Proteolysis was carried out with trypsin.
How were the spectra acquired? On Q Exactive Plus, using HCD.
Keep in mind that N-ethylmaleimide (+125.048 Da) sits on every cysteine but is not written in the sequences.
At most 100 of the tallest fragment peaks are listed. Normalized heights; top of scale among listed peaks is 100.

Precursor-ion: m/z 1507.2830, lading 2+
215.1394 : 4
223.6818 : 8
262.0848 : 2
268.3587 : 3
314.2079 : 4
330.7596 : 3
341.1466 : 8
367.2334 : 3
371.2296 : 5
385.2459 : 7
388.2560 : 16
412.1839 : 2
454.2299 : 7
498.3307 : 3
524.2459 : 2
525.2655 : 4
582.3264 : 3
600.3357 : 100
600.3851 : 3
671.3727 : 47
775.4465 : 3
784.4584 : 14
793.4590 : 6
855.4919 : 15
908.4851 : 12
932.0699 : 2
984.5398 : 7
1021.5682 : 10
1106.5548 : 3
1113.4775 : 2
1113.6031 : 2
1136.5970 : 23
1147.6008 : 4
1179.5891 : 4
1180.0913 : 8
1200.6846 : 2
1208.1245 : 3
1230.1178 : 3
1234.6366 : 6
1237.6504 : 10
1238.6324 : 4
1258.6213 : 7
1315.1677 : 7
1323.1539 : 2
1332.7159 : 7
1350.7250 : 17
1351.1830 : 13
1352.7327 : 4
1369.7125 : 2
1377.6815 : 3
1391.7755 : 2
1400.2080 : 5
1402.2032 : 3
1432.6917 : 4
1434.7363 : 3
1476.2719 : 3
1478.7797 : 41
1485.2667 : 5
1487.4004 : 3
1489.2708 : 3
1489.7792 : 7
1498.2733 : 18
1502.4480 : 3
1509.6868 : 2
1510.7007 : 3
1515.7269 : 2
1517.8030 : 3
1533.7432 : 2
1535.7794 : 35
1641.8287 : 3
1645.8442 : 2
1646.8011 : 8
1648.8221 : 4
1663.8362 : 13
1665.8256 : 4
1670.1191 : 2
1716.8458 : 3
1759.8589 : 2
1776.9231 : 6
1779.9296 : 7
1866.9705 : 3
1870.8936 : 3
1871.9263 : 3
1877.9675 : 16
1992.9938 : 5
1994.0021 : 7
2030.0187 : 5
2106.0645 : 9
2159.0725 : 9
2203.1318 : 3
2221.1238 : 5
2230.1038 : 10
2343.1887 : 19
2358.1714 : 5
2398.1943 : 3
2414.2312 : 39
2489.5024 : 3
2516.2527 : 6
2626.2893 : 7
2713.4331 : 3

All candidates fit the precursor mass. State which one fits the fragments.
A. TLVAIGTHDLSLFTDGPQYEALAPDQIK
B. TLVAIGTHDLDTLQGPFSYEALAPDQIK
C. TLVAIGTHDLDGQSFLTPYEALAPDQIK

Best fit: B
b and y ions matched in the spectrum: 33 for A, 41 for B and 34 for C.

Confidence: 99%
Fragment matches: b2 = 215.1394, b3 = 314.2079, internal-PDQ = 341.1466, b4-18 = 367.2334, y3-17 = 371.2296, b4 = 385.2459, y3 = 388.2560, internal-APDQ = 412.1839, internal-PDQI = 454.2299, b5 = 498.3307, y5-18 = 582.3264, y5 = 600.3357, y6 = 671.3727, b8-18 = 775.4465, y7 = 784.4584, b8 = 793.4590, y8 = 855.4919, b9 = 908.4851, y9 = 984.5398, b10 = 1021.5682, b21-18^2 = 1106.5548, b11 = 1136.5970, y10 = 1147.6008, y21^2 = 1179.5891, y21^2+i = 1180.0913, y22^2 = 1230.1178, y11 = 1234.6366, b12 = 1237.6504, y23^2 = 1258.6213, y24^2 = 1315.1677, b13-18 = 1332.7159, b13 = 1350.7250, b26^2 = 1377.6815, y26^2 = 1400.2080, b14 = 1478.7797, precursor-18^2 = 1498.2733, b15-18 = 1517.8030, y15-18 = 1645.8442, y15-17 = 1646.8011, y15 = 1663.8362, y16 = 1776.9231, b17 = 1779.9296, b18 = 1866.9705, y17 = 1877.9675, y18 = 1992.9938, y18+i = 1994.0021, b19 = 2030.0187, y19 = 2106.0645, b20 = 2159.0725, y20 = 2221.1238, b21 = 2230.1038, b22 = 2343.1887, y21 = 2358.1714, b23 = 2414.2312, y23 = 2516.2527, b25 = 2626.2893